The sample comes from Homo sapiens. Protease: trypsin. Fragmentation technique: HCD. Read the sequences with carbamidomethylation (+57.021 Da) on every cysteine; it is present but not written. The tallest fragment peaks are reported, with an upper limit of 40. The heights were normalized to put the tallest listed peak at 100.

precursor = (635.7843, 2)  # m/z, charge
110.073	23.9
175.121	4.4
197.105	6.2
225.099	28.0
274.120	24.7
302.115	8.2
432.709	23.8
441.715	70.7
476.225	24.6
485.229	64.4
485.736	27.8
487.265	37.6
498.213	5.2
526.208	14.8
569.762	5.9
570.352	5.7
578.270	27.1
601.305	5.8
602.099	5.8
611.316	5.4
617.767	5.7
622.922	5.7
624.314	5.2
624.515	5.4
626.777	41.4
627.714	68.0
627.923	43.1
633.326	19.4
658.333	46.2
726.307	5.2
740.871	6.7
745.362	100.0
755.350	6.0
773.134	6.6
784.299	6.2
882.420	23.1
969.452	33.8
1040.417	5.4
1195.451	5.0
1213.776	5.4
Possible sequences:
1) DWSHSGNPGASR 99%
Mods: none
Theoretical neutral mass: 1269.5487 Da
Bond coverage: 8 of 11
From protein: Non-structural maintenance of chromosomes element 3 homolog (NSMCE3, Q96MG7)
Residues: 20-31
Precursor neutral mass: 1269.554 Da
Order not fixed by the main ion series: P8-S11
Peak labels:
- 110.073: H immonium
- 175.121: y1
- 197.105: internal-SH-CO
- 225.099: internal-SH
- 274.120: a2
- 302.115: b2
- 432.709: y9-H2O++
- 441.715: y9++
- 476.225: y10-H2O++
- 485.229: y10++
- 487.265: y5
- 498.213: a4
- 526.208: b4
- 569.762: y11-NH3++
- 578.270: y11++
- 601.305: y6
- 626.777: precursor-H2O++
- 658.333: y7
- 745.362: y8
- 784.299: b7
- 882.420: y9
- 969.452: y10